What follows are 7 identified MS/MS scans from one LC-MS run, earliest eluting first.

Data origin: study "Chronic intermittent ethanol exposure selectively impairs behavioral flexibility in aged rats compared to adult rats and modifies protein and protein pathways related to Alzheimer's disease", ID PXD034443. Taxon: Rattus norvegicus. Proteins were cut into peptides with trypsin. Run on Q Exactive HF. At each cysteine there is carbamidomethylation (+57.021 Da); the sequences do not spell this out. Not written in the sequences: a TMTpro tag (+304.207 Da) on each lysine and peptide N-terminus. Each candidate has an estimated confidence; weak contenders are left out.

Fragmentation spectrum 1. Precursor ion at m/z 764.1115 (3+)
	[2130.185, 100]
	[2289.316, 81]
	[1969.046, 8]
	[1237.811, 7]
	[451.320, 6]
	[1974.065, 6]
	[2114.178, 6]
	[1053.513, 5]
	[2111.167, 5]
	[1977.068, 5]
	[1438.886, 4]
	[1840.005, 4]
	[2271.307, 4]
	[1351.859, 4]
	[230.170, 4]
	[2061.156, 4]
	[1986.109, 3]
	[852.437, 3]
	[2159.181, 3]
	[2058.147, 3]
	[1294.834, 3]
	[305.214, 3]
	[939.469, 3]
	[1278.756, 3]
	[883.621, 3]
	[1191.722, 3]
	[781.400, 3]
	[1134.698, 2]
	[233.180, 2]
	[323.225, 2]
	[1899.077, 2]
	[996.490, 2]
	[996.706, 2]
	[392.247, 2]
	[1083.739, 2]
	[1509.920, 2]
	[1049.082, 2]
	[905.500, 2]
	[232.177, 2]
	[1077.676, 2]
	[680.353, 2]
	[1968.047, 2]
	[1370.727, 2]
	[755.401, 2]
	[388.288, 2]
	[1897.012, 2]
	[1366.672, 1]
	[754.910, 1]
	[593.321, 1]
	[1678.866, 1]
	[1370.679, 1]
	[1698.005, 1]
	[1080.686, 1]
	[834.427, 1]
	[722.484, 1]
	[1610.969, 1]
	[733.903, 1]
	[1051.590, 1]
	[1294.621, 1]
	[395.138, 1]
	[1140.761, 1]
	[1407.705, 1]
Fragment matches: y1 +K = 451.320, y2 +K = 883.621, y3 +L = 996.706, y4 +S = 1083.739, y5 +G = 1140.761, y6 +P = 1237.811, y7 +G = 1294.834, y8 +G = 1351.859, y9 +S = 1438.886, y10 +A = 1509.920, y11 +T = 1610.969, y12 +S = 1698.005, y15 +GGS = 1899.077, b1 +S = 392.247, b4 +GGS = 593.321, b5 +S = 680.353, b6 +T = 781.400, b7 +A = 852.437, b8 +S = 939.469, b9 +G = 996.490, b10 +G = 1053.513, b13 +PGS = 1294.621, b14 +L = 1407.705, b15 +K = 1840.005, b7-H2O = 834.427, whole tag = 305.214
First choice: SGGSSTASGGPGSLKK (99%)
Backbone bonds with an ion: 13 of 15 | Protein's organism: Rattus norvegicus

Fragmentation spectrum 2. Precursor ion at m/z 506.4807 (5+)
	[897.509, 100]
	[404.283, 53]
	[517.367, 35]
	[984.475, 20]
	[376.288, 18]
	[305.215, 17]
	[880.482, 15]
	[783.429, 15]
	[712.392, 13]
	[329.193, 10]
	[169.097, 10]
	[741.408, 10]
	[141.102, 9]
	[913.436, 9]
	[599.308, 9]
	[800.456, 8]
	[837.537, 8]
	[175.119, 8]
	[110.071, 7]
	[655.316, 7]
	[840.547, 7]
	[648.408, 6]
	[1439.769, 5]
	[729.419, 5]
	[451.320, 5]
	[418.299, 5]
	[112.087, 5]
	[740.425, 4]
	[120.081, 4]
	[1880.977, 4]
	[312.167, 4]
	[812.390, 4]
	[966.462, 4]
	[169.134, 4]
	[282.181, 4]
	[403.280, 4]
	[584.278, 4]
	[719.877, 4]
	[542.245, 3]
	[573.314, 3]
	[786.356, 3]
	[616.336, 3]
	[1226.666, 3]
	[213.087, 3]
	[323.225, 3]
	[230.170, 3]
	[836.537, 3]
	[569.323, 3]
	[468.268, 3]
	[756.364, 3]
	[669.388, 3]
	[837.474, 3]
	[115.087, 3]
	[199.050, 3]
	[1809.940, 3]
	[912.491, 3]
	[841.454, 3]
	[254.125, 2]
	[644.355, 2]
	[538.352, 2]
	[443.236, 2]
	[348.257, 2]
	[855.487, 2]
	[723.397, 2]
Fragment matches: y1 +R = 175.119, y3 +PG = 329.193, y5 +MR = 616.336, y6 +L = 729.419, y7 +A = 800.456, y8 +P = 897.509, y11 +TLD = 1226.666, y13++ +PD = 719.877, y16 +TNR = 1809.940, y17 +A = 1880.977, b1 +V = 404.283, b2 +L = 517.367, b3 +M = 648.408, y3-NH3 = 312.167, y4-NH3 = 468.268, y5-NH3 = 599.308, y6-NH3 = 712.392, y7-NH3 = 783.429, y8-NH3 = 880.482, a1 = 376.288, internal PA-CO = 141.102, internal PA = 169.097, internal PD = 213.087, internal PAL = 282.181, internal ATNR = 443.236, internal PDTLD = 542.245, internal PALMR = 569.323, imm(R-NH3) = 112.087, whole tag = 305.215
First choice: VLMATNRPDTLDPALMRPGR (99%)
Backbone bonds with an ion: 12 of 19 | Protein's organism: Rattus norvegicus

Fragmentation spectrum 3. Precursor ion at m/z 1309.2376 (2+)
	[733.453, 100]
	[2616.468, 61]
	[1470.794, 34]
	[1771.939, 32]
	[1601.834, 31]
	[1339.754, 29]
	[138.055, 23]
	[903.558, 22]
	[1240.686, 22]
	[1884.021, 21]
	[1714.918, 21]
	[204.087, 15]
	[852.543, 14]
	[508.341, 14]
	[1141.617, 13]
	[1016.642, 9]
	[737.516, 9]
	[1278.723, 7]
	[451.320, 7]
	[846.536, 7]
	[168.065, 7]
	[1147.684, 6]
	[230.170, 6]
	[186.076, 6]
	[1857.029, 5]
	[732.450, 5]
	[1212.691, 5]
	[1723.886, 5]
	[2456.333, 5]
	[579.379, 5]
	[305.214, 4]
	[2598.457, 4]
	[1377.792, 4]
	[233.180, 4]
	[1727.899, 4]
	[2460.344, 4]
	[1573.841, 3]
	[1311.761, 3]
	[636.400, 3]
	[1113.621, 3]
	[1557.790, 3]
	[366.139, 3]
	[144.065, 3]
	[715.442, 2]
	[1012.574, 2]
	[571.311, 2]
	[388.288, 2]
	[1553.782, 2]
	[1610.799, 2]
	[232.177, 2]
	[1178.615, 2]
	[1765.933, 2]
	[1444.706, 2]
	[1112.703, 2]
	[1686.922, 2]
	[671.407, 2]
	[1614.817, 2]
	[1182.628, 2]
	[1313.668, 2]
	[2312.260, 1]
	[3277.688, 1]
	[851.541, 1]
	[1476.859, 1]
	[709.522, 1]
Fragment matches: y1 +K = 451.320, y2 +G = 508.341, y3 +A = 579.379, y4 +G = 636.400, y5 +P = 733.453, y6 +L = 846.536, y7 +G = 903.558, y8 +I = 1016.642, y9 +M = 1147.684, y10 +M = 1278.723, y11 +V = 1377.792, y12 +V = 1476.859, y14 +CE = 1765.933, b1 +K = 737.516, b2 +D = 852.543, b3 +C = 1012.574, b4 +E = 1141.617, b5 +V = 1240.686, b6 +V = 1339.754, b7 +M = 1470.794, b8 +M = 1601.834, b9 +I = 1714.918, b10 +G = 1771.939, a1 = 709.522, a4 = 1113.621, a5 = 1212.691, a6 = 1311.761, a8 = 1573.841, a9 = 1686.922, whole tag = 305.214
First choice: KDCEVVMMIGLPGAGK (99%)
Backbone bonds with an ion: 15 of 15 | Protein's organism: Rattus norvegicus

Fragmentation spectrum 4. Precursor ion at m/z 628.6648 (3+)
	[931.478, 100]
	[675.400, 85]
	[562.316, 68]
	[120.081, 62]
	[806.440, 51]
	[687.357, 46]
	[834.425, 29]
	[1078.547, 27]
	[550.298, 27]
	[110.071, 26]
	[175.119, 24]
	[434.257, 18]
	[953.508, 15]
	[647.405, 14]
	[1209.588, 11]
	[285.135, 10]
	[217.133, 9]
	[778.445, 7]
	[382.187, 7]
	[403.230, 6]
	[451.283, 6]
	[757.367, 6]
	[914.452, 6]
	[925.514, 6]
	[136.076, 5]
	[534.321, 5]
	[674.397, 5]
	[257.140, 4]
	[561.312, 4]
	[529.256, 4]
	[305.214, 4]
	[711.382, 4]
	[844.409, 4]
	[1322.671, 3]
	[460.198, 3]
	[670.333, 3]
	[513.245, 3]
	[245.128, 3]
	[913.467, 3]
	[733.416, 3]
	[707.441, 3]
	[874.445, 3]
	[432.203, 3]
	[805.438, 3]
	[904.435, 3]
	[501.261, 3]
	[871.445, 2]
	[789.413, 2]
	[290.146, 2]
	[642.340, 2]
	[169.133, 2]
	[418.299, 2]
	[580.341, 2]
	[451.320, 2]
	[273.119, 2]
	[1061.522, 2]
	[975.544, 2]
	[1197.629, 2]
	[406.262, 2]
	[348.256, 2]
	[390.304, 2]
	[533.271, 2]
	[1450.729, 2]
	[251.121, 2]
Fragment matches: y1 +R = 175.119, y2 +D = 290.146, y3 +L = 403.230, y4 +F = 550.298, y5 +H = 687.357, y6 +F = 834.425, y7 +P = 931.478, y8 +F = 1078.547, y9 +M = 1209.588, y10 +L = 1322.671, y11 +Q = 1450.729, b1 +E = 434.257, b2 +Q = 562.316, b3 +L = 675.400, b4 +M = 806.440, b5 +F = 953.508, b7 +PF = 1197.629, y2-NH3 = 273.119, y4-NH3 = 533.271, y5-NH3 = 670.333, y7-H2O = 913.467, y7-NH3 = 914.452, y8-NH3 = 1061.522, b4-NH3 = 789.413, a1 = 406.262, a2 = 534.321, a3 = 647.405, a4 = 778.445, a5 = 925.514, internal FP-CO = 217.133, internal FP = 245.128, internal FH-CO = 257.140, internal FH = 285.135, internal PFH = 382.187, internal FHF = 432.203, internal HFLD = 513.245, internal FPFH = 529.256, internal PFHFL = 642.340, internal PFHFLD = 757.367, imm(H) = 110.071, imm(F) = 120.081, whole tag = 305.214
First choice: EQLMFPFHFLDR (99%)
Backbone bonds with an ion: 11 of 11 | Protein's organism: Rattus norvegicus

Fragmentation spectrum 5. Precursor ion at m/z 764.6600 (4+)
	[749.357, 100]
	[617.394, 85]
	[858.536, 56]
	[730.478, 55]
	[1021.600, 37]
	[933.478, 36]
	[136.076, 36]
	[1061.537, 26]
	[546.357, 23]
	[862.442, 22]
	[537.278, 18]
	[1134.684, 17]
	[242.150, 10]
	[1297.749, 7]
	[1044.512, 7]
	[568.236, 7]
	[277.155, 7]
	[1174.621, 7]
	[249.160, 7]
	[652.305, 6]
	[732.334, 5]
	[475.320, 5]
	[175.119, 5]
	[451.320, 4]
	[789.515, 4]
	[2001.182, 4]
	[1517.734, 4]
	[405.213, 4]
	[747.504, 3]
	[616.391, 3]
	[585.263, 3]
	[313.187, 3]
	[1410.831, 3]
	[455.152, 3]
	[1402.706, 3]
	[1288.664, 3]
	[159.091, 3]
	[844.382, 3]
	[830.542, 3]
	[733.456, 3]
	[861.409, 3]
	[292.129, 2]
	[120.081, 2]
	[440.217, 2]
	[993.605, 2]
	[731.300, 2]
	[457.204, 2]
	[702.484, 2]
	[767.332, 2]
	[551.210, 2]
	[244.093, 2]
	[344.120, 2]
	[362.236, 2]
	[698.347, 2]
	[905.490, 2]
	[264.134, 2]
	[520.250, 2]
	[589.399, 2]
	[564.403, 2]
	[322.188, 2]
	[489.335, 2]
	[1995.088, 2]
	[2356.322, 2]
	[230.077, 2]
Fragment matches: y1 +R = 175.119, y2 +F = 322.188, y4 +NT = 537.278, y5 +D = 652.305, y6 +P = 749.357, y7 +L = 862.442, y8 +A = 933.478, y9 +Q = 1061.537, y10 +L = 1174.621, y11 +N = 1288.664, y12 +N = 1402.706, y13 +D = 1517.734, b1 +G = 362.236, b2 +L = 475.320, b3 +A = 546.357, b4 +A = 617.394, b5 +L = 730.478, b6 +Q = 858.536, b7 +Y = 1021.600, b8 +L = 1134.684, b9 +Y = 1297.749, b10 +L = 1410.831, b15 = 1995.088, y4-NH3 = 520.250, y6-NH3 = 732.334, y9-NH3 = 1044.512, a4 = 589.399, a5 = 702.484, a6 = 830.542, a7 = 993.605, internal DN = 230.077, internal LQ = 242.150, internal QD = 244.093, internal YL-CO = 249.160, internal QY-CO = 264.134, internal YL = 277.155, internal QY = 292.129, internal ALQ = 313.187, internal DNN = 344.120, internal LQY = 405.213, internal YLY = 440.217, internal DNNL = 457.204, imm(F) = 120.081, imm(Y) = 136.076
First choice: GLAALQYLYLQDNNLQALPDNTFR (99%)
Backbone bonds with an ion: 22 of 23 | Protein's organism: Rattus norvegicus

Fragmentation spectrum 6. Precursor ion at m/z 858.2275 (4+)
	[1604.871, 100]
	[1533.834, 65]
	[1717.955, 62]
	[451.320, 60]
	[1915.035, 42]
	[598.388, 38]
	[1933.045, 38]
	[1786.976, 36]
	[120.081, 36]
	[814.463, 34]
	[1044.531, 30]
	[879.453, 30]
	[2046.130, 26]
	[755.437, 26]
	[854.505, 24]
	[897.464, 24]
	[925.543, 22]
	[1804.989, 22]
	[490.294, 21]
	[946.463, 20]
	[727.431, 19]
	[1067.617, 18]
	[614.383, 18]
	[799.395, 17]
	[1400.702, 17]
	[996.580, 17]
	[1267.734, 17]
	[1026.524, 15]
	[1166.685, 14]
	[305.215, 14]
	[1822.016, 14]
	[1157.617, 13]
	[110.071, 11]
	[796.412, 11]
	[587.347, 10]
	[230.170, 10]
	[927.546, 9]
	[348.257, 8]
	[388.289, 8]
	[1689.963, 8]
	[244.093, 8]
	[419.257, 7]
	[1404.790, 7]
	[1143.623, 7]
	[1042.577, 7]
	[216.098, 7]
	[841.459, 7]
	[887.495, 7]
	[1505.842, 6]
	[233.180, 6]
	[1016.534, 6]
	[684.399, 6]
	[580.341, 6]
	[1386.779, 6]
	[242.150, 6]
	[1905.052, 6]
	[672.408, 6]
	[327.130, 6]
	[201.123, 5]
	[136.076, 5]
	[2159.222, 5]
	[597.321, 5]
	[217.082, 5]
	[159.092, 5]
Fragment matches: y1 +K = 451.320, y2 +F = 598.388, y3 +E = 727.431, y4 +S = 814.463, y5 +L = 927.546, y6 +D = 1042.577, y7 +T = 1143.623, b1 +N = 419.257, b2 +A = 490.294, b3 +P = 587.347, b4 +P = 684.399, b5 +A = 755.437, b6 +V = 854.505, b7 +A = 925.543, b8 +A = 996.580, b9 +A = 1067.617, b10 +V = 1166.685, b11 +T = 1267.734, b12 +H = 1404.790, b13 +E = 1533.834, b14 +A = 1604.871, b15 +I = 1717.955, b16 +S = 1804.989, b17 +Q = 1933.045, b18 +L = 2046.130, b19 +L = 2159.222, b12-H2O = 1386.779, b16-H2O = 1786.976, b17-H2O = 1915.035, a13 = 1505.842, a15 = 1689.963, a17 = 1905.052, internal VT = 201.123, internal SQ = 216.098, internal TD = 217.082, internal QL = 242.150, imm(H) = 110.071, imm(F) = 120.081, whole tag = 305.215
First choice: NAPPAVAAAVTHEAISQLLQTDLSEFK (99%)
Backbone bonds with an ion: 26 of 26 | Protein's organism: Rattus norvegicus

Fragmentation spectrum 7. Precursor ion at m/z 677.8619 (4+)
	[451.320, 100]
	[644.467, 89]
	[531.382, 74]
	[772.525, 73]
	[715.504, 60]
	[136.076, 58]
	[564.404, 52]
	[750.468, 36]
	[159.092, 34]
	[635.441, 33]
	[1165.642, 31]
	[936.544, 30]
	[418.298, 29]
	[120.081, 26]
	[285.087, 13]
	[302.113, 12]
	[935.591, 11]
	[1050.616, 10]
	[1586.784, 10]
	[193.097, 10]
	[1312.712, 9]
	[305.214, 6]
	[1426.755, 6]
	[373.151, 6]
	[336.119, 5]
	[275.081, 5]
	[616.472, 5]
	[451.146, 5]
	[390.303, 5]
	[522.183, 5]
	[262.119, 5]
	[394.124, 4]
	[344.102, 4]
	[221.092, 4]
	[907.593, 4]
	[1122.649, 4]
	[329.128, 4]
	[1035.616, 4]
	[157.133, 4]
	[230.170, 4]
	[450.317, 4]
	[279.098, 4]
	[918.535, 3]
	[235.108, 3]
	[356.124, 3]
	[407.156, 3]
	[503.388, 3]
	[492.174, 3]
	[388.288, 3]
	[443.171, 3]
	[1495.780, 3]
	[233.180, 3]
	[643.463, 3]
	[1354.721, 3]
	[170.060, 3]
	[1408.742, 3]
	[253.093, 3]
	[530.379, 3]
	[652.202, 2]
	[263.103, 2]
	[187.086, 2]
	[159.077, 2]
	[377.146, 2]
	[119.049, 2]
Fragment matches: y1 +K = 451.320, y2 +L = 564.404, y3 +A = 635.441, y4 +D = 750.468, y5 +W = 936.544, y6 +V = 1035.616, y7 +S = 1122.649, b1 +L = 418.298, b2 +L = 531.382, b3 +L = 644.467, b4 +A = 715.504, b5 +G = 772.525, b6 +Y = 935.591, b7 +D = 1050.616, b8 +D = 1165.642, b9 +F = 1312.712, b10 +N = 1426.755, b11 +C = 1586.784, y5-H2O = 918.535, b10-H2O = 1408.742, a1 = 390.303, a2 = 503.388, a3 = 616.472, a6 = 907.593, parent++ = 1354.721, internal GY-CO = 193.097, internal GY = 221.092, internal DF-CO = 235.108, internal FN = 262.119, internal DF = 263.103, internal NC = 275.081, internal YD = 279.098, internal WD = 302.113, internal GYD = 336.119, internal WDA = 373.151, internal DFN = 377.146, internal YDD = 394.124, internal AGYD = 407.156, internal GYDD = 451.146, internal DDFN = 492.174, imm(F) = 120.081, imm(Y) = 136.076, imm(W) = 159.092, whole tag = 305.214
First choice: LLLAGYDDFNCSVWDALK (99%)
Backbone bonds with an ion: 17 of 17 | Protein's organism: Rattus norvegicus